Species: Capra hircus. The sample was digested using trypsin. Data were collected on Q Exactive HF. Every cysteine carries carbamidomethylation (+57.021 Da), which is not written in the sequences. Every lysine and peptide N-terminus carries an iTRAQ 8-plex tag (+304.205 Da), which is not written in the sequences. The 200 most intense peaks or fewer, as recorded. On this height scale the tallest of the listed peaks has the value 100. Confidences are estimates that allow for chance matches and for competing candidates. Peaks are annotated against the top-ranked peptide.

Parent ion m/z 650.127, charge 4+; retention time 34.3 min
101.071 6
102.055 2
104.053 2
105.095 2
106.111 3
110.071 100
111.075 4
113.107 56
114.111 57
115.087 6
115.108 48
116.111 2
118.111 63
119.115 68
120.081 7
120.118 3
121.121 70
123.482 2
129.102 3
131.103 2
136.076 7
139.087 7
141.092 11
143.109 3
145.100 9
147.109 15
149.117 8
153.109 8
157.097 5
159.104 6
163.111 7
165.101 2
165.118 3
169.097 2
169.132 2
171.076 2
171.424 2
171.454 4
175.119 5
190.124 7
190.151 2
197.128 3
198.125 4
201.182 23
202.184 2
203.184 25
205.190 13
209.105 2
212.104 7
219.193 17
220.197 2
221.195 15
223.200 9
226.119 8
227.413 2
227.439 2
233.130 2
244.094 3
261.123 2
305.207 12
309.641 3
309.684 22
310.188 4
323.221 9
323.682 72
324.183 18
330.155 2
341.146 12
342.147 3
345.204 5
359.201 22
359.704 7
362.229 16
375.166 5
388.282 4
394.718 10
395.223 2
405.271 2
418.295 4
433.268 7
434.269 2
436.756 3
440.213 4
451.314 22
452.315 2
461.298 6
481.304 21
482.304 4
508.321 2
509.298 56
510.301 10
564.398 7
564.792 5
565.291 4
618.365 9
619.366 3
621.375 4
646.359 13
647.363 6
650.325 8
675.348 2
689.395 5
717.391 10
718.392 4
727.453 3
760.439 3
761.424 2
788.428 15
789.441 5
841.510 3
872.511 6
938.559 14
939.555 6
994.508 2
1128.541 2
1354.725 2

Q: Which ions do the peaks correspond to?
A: 101.071 imm(Q) | 110.071 imm(H) | 111.075 imm(H) 13C | 113.107 tag reporter | 114.111 tag reporter | 115.108 tag reporter | 116.111 tag reporter | 118.111 tag reporter | 119.115 tag reporter | 120.118 tag reporter | 121.121 tag reporter | 136.076 imm(Y) | 169.097 internal-AP | 323.682 b3^2+ | 324.183 b3^2+ 13C | 359.201 b4^2+ | 359.704 b4^2+ 13C | 362.229 b1 | 375.166 internal-PNY | 394.718 b5^2+ | 395.223 b5^2+ 13C | 440.213 internal-PQDV | 451.314 y1 | 452.315 y1 13C | 481.304 a2 | 482.304 a2 13C | 509.298 b2 | 510.301 b2 13C | 564.398 y2 | 564.792 b8^2+ | 565.291 b8^2+ 13C | 618.365 a3 | 619.366 a3 13C | 646.359 b3 | 647.363 b3 13C | 689.395 a4 | 717.391 b4 | 718.392 b4 13C | 727.453 y3 | 760.439 a5 | 788.428 b5 | 841.510 y4 | 872.511 internal-PQDVK | 938.559 y5 | 939.555 y5 13C

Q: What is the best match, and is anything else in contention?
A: GFHAAPQDVKPNYLK
Match confidence: high

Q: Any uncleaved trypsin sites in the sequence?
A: Missed sites: 0.

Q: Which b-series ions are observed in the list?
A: b1, b2, b3, b4, b5 and b8.